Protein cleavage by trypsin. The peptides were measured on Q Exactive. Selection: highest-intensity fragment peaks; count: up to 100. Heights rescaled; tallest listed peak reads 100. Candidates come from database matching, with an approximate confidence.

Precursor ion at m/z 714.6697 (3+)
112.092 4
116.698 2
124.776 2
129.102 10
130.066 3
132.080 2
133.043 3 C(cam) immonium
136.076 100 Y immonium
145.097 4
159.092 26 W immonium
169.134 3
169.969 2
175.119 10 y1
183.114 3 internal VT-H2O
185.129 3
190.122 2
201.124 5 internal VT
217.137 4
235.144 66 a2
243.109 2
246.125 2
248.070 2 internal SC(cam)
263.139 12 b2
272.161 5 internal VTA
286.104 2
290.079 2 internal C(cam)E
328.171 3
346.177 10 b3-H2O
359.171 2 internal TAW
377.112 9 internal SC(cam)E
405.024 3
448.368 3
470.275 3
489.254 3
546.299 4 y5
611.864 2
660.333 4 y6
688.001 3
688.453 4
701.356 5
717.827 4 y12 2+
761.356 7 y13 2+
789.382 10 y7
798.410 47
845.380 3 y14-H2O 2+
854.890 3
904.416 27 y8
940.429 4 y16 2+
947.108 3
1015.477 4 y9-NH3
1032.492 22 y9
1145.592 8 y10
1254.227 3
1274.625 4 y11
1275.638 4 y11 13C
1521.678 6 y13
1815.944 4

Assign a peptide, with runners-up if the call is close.
YVTAWSC(cam)EIKDENGNTVR (confident)

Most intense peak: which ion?
m/z 136.076 is labelled Y immonium, which refers to the immonium ion of tyrosine.

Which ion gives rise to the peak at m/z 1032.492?
It is y9 at m/z 1032.492: the last 9 residues (KDENGNTVR), charge 1+.

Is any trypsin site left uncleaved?
The chain stayed uncut after K10, which makes 1.